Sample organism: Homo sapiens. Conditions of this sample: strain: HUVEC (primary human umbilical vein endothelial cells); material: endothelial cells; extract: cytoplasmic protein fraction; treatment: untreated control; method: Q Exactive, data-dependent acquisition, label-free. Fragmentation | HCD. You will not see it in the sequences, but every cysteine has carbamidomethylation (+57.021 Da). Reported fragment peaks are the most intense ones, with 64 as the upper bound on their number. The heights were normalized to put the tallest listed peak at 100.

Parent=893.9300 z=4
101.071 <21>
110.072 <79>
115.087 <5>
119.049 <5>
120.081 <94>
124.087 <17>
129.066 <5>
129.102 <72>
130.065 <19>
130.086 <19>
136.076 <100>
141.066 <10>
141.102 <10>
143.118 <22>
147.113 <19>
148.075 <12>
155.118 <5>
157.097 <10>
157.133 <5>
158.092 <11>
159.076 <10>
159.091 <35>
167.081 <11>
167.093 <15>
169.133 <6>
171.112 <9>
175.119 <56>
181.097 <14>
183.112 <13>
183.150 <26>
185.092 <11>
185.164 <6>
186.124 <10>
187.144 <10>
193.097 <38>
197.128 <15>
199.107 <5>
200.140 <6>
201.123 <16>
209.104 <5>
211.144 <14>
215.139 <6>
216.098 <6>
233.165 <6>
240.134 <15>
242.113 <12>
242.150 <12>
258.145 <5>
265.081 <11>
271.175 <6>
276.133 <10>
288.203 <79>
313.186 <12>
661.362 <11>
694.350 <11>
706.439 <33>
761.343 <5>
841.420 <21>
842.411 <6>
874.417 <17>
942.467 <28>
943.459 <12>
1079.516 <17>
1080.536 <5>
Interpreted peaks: y1 175.119; y2 288.203; y5 694.350; y6 841.420; y7 942.467; y8 1079.516; y1-NH3 158.092; y2-NH3 271.175; y14-H2O(2+) 943.459; internal GI-CO 143.118; internal GI 171.112; internal VT-H2O 183.112; internal PI-CO 183.150; internal VT 201.123; internal PI 211.144; internal EK-H2O 240.134; internal EK 258.145; immonium H 110.072; immonium F 120.081; immonium Y 136.076; immonium W 159.091
Peptide call: KYPIEHGIVTN(+0.98)WDDMEKIWHHTFYNELR (55%) or KYPIEHGIVTNWDDMEKIWHHTFYNELR with an M+1 precursor (5%)